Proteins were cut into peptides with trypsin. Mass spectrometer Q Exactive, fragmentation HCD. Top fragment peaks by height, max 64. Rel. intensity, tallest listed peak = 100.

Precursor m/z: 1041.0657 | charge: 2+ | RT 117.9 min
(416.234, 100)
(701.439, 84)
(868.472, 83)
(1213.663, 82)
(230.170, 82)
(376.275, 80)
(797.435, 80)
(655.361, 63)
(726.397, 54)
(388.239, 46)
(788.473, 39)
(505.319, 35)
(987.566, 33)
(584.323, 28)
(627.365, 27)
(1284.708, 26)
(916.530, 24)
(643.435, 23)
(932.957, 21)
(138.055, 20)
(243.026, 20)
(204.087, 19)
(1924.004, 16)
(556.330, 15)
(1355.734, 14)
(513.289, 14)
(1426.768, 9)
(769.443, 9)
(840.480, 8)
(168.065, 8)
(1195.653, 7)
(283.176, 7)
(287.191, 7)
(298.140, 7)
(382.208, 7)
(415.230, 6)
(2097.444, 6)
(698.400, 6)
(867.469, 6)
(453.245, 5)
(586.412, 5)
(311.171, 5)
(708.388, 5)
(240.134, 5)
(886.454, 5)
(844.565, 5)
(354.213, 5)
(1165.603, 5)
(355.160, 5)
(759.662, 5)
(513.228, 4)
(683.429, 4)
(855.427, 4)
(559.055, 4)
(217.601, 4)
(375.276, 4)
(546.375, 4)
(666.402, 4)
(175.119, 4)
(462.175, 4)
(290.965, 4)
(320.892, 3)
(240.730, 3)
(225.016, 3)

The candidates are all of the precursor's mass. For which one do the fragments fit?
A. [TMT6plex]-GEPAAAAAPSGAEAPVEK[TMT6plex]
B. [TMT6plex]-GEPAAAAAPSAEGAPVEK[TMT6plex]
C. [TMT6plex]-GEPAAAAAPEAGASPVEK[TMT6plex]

[TMT6plex]-GEPAAAAAPEAGASPVEK[TMT6plex], option C. Count of matched b and y ions: 15 for A, 15 for B and 19 for C.

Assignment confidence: 99%
Marked peaks: 416.234 is b2, 701.439 is y4, 868.472 is b8, 1213.663 is y10, 230.170 is tag ion, 376.275 is y1, 797.435 is b7, 655.361 is b5, 726.397 is b6, 388.239 is a2, 788.473 is y5, 505.319 is y2, 987.566 is y8, 584.323 is b4, 627.365 is a5, 1284.708 is y11, 916.530 is y7, 556.330 is a4, 1355.734 is y12, 513.289 is b3, 1426.768 is y13, 769.443 is a7, 840.480 is a8, 1195.653 is y10-18, 287.191 is b1, 298.140 is int EPA, 382.208 is int PAAAA, 698.400 is a6, 453.245 is int PAAAAA, 311.171 is int PAAA, 708.388 is b6-18, 240.134 is int PAA, 1165.603 is b11, 355.160 is int PEAG, 513.228 is int PEAGAS, 683.429 is y4-18